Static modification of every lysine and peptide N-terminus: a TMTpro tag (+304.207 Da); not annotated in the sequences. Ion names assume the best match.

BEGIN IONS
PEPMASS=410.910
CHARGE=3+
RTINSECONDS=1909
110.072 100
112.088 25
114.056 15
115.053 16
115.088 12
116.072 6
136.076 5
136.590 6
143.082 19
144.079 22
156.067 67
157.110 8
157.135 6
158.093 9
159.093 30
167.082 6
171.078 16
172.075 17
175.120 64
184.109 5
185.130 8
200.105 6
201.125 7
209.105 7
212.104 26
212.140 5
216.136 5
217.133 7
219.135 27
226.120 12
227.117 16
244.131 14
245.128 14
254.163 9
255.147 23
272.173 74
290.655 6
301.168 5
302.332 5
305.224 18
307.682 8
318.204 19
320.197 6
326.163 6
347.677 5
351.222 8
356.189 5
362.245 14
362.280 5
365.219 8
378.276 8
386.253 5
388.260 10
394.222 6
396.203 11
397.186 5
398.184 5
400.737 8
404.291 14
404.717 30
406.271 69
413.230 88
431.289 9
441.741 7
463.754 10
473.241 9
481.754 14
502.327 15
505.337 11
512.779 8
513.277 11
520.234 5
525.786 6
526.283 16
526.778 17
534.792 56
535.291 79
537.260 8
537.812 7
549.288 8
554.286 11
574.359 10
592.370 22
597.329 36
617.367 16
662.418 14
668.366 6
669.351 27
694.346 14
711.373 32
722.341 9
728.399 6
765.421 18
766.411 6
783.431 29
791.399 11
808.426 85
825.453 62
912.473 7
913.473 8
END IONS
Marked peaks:
m/z 112.088: imm. R-17
m/z 136.590: y2(2+)
m/z 157.110: y1-18
m/z 158.093: y1-17
m/z 159.093: imm. W
m/z 175.120: y1
m/z 254.163: y2-18
m/z 255.147: y2-17
m/z 272.173: y2
m/z 307.682: y4(2+)
m/z 356.189: y5-17(2+)
m/z 398.184: internal PNW
m/z 404.717: y6-17(2+)
m/z 413.230: y6(2+)
m/z 554.286: internal PNWR
m/z 597.329: y4-17
m/z 617.367: b3
m/z 711.373: y5-17
m/z 728.399: y5
m/z 808.426: y6-17
m/z 825.453: y6
Peptide candidates:
  TPNWRPR (confidence 98%)
Modifications: only the fixed ones; Molecular formula: C49[13C]7H88N16[15N]2O13; Calculated mass: 1229.6954 Da; Bond coverage: 5 of 6; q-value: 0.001; Precursor neutral mass: 1229.708 Da; Order not fixed by the main ion series: W4-R5

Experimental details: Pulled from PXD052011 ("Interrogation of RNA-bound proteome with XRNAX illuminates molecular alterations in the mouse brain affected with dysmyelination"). Organism of origin: Mus musculus. Sample conditions: material: whole brain. Proteins were cut into peptides with trypsin. How were the spectra acquired? On Q Exactive HF-X, using HCD.